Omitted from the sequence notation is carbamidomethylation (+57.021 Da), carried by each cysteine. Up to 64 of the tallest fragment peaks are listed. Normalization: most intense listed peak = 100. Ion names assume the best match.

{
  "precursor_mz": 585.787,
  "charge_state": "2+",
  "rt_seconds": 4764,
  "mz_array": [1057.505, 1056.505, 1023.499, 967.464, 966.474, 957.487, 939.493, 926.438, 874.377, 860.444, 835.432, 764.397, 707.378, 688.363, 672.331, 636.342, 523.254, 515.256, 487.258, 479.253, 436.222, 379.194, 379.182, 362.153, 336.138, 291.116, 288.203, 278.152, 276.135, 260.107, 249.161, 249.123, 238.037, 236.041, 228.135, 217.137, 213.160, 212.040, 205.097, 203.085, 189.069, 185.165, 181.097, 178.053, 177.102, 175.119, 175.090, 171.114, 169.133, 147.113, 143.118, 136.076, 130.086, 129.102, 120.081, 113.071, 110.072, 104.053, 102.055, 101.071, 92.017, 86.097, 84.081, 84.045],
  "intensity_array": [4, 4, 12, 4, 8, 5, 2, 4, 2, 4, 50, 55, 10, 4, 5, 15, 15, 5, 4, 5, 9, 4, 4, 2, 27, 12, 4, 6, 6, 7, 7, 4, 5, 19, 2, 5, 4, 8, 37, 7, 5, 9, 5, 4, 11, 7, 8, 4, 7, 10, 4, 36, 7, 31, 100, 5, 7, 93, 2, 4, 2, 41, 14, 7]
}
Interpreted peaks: y1 at 147.113, y2 at 278.152, y4 at 436.222, y5 at 523.254, y6 at 636.342, y7 at 707.378, y8 at 764.397, y9 at 835.432, y10 at 966.474, y11 at 1023.499, b2 at 205.097, b3 at 336.138, y1-H2O at 129.102, y1-NH3 at 130.086, a2 at 177.102, internal-MA-CO at 175.090, internal-GM at 189.069, internal-MA at 203.085, internal-GMA at 260.107, imm. K-NH3 at 84.081, imm. L/I at 86.097, imm. M at 104.053, imm. F at 120.081
Candidate peptides: {"FGMAGALSGTMK": "99%"}
Modifications: none; Bond coverage: 10 of 11; Source protein: Very long-chain specific acyl-CoA dehydrogenase, mitochondrial (NEMVEDRAFT_v1g226991, A7SA87); Residues: 268-279; Order not shown by the fragments: G9-T10

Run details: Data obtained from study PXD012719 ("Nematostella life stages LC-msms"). Biological source: Nematostella vectensis. For digestion, trypsin was used. The fragmentation method was HCD, and the measurements were made on Q Exactive.